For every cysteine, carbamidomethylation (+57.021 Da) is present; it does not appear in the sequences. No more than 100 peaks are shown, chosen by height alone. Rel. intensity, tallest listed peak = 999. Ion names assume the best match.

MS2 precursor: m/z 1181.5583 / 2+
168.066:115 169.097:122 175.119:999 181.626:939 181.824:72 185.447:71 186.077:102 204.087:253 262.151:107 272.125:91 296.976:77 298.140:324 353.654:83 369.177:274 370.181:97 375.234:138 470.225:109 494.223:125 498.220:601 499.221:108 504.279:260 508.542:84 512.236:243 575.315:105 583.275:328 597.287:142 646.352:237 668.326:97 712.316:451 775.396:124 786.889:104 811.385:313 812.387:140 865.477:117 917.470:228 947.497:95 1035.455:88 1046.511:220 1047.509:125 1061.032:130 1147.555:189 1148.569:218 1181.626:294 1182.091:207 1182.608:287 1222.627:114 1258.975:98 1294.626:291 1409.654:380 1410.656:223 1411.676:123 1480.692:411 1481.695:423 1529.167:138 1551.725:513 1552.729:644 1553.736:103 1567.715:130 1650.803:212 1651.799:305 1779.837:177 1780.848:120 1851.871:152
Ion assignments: y1 (175.119), y15 M+1 (1552.729), PAEAE internal (498.220), y15 (1551.725), b7 (712.316), y14 M+1 (1481.695), y14 (1480.692), y13 (1409.654), b6 (583.275), PAE internal (298.140), b8 (811.385), y16 M+1 (1651.799), y12 (1294.626), PAEA internal (369.177), y4 (504.279), b5 (512.236), y6 (646.352), y9 (917.470), y13 M+1 (1410.656), y10 (1046.511), y16 (1650.803), y11 (1147.555), y17 (1779.837), PAEAEV internal (597.287), b8 M+1 (812.387), y3 (375.234), b5-H2O (494.223), y10 M+1 (1047.509), y7 (775.396), PA internal (169.097), y17 M+1 (1780.848), PAEAE internal M+1 (499.221), y2 (262.151), y5 (575.315), y15 M+2 (1553.736), PAEA internal M+1 (370.181), AEA internal (272.125)
Candidate: [Acetyl]-ATPAEAEVAADFTEAAEAAELSR (0.99)
Mods: acetylation on the N-terminus | Calculated monoisotopic mass: 2361.0972 Da | Intensity explained: 70% | Backbone bonds with an ion: 17 of 22 | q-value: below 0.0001 | Observed mass: 2361.102 Da | Order taken from the database: A1-E5

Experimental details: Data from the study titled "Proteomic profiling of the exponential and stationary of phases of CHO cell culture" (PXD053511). In terms of species, the sample is from Cricetulus griseus. Peptides were produced with trypsin as the protease. Peptides were fragmented with HCD and the spectra were recorded on Orbitrap Eclipse.